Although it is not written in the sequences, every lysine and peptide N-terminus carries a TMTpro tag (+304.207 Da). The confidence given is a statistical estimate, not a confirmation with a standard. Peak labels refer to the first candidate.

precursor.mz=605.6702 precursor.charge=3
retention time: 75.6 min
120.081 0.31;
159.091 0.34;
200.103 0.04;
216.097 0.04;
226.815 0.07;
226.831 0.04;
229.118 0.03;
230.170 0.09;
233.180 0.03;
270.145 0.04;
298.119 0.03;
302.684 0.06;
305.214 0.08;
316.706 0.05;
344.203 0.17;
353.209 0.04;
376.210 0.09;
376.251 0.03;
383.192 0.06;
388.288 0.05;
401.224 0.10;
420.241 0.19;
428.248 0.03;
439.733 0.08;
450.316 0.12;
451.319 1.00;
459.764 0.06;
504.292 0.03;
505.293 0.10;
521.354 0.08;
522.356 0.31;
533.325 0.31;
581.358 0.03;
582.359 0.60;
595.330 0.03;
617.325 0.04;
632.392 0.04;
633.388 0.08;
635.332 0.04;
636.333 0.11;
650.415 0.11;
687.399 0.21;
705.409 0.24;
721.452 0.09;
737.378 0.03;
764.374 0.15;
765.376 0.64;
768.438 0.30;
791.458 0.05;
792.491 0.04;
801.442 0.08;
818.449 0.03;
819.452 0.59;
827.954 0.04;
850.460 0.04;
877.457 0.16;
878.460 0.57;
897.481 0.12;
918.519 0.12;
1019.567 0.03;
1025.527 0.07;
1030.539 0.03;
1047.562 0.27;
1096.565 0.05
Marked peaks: 451.32 [y1 +K]; 582.36 [y2 +M]; 768.44 [y3 +W]; 897.48 [y4 +E]; 420.24 [b1 +D]; 533.33 [b2 +I]; 705.41 [b4 +AT]; 819.45 [b5 +N]; 918.52 [b6 +V]; 1047.56 [b7 +E]; 376.21 [y3-NH3++]; 687.40 [b4-H2O]; 801.44 [b5-H2O]; 1030.54 [b7-NH3]; 791.46 [a5]; 1019.57 [a7]; 216.10 [TN internal]; 229.12 [VE internal]; 159.09 [imm(W)]; 305.21 [whole tag]
Matches:
1) DIATNVEWMK (confidence 99%)
Mods: only the fixed ones
Calculated mass: 1813.9894 Da
Bond coverage: 8 of 9
Protein's organism: Bdellovibrio bacteriovorus
Residues whose order the peaks leave open: A3-T4
Probable co-eluting peptide: AEMELFAAQAK/3 at m/z 606.34, with 505.29 [b2]; 522.36 [y2]; 636.33 [b3]; 650.42 [y3]; 721.45 [y4]; 765.38 [b4]; 792.49 [y5]; 878.46 [b5]; 1025.53 [b6]; 1096.57 [b7]

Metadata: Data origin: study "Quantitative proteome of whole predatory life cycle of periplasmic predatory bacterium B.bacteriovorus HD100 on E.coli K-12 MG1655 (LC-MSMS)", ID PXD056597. Sample origin: Bdellovibrio bacteriovorus HD100. Sample conditions: strain: HD100 and K-12 MG1655; material: cell pellet; genotype: wild type; medium: Ca/HEPES buffer. The sample was digested using trypsin. Recorded on Orbitrap Fusion Lumos.